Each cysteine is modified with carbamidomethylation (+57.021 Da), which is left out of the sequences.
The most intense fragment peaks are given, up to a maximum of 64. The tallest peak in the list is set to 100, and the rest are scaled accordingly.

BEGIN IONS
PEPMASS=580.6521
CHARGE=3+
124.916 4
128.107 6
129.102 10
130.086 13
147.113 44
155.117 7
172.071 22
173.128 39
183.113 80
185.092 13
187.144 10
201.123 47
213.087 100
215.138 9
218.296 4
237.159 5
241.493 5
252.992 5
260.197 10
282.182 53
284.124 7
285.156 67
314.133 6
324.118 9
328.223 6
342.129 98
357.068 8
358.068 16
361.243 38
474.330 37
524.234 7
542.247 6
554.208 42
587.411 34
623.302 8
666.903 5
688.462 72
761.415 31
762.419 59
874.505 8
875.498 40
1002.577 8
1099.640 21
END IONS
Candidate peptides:
#1 VTVPDEPDAQTLLTLK (prob. 99%)
Chemical formula: C77H130N18O27 | Monoisotopic mass: 1738.9353 Da | Mass error: -0.5 ppm | Explained intensity: 75% | Backbone bonds with an ion: 9 of 15 | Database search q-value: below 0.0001 | Precursor neutral mass: 1738.934 Da
Ion assignments: 129.10 (y1-H2O), 130.09 (y1-NH3), 147.11 (y1), 173.13 (a2), 183.11 (b2-H2O), 185.09 (internal-PD-CO), 187.14 (internal-TL-CO), 201.12 (b2), 213.09 (internal-PD), 215.14 (internal-TL), 260.20 (y2), 282.18 (b3-H2O), 284.12 (internal-PDA), 324.12 (internal-PDE-H2O), 328.22 (internal-TLL), 342.13 (internal-PDE), 361.24 (y3), 474.33 (y4), 554.21 (internal-PDEPD), 587.41 (y5), 623.30 (b6-H2O), 688.46 (y6), 761.42 (y14-H2O++), 1002.58 (y9), 1099.64 (y10)

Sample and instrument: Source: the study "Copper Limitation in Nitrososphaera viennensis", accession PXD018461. Source species: Nitrososphaera viennensis EN76. Conditions of this sample: strain: EN76; material: cells; treatment: copper limitation (TETA chelator); time: 13 days; extract: TRIzol protein extract. The digestion used trypsin. The instrument used was Q Exactive Plus. Multiply charged fragments may be listed at their singly charged m/z, since the data were charge-deconvoluted.